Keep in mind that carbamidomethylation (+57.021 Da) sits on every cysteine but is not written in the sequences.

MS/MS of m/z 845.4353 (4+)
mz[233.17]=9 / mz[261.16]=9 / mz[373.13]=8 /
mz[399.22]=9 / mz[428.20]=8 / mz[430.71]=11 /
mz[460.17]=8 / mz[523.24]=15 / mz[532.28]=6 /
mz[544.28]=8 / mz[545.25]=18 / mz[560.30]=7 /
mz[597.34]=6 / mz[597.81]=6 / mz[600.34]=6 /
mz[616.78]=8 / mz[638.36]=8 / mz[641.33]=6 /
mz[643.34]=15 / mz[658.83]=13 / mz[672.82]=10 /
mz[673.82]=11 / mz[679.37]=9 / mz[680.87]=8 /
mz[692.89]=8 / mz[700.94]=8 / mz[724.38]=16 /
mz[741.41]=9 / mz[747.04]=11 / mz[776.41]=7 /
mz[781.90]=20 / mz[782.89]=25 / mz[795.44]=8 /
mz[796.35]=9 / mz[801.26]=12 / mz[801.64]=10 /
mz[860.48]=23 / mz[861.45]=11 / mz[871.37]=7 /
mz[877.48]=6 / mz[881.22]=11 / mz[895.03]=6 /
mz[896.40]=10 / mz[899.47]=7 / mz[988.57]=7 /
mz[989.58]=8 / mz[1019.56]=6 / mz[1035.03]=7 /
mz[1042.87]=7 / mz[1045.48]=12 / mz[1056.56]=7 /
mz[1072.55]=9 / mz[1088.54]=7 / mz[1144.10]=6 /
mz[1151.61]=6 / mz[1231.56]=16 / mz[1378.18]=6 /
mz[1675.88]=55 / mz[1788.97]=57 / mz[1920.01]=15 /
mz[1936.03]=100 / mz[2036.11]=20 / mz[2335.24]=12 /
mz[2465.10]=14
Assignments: y(8) (860.48), y(9) +K (988.57), y(13)(2+) (680.87), y(14)(2+) +S (724.38), y(15)(2+) +D (781.90), y(16) +I (1675.88), y(17) +L (1788.97), y(18) +F (1936.03), y(31)(3+) (1072.55), b(5) (544.28), b(6) +V (643.34), b(10) (1045.48), b(12) +AD (1231.56), internal-FL-28 (233.17), internal-FL (261.16), internal-ADIV (399.22), y(9)+i (989.58)
Candidate sequences:
1) YPPSVVESDAADIVFLIDSSDAVKPD[Dehydrated]GIAHIR: 35%
Measured neutral mass: 3377.712 Da

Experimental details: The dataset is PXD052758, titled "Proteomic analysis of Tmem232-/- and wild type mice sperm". The biological material was derived from Mus musculus. The proteins were cleaved with trypsin. The mass spectrometer was timsTOF Pro. Fragment m/z values are singly charged equivalents where a charge could be assigned, and as recorded otherwise.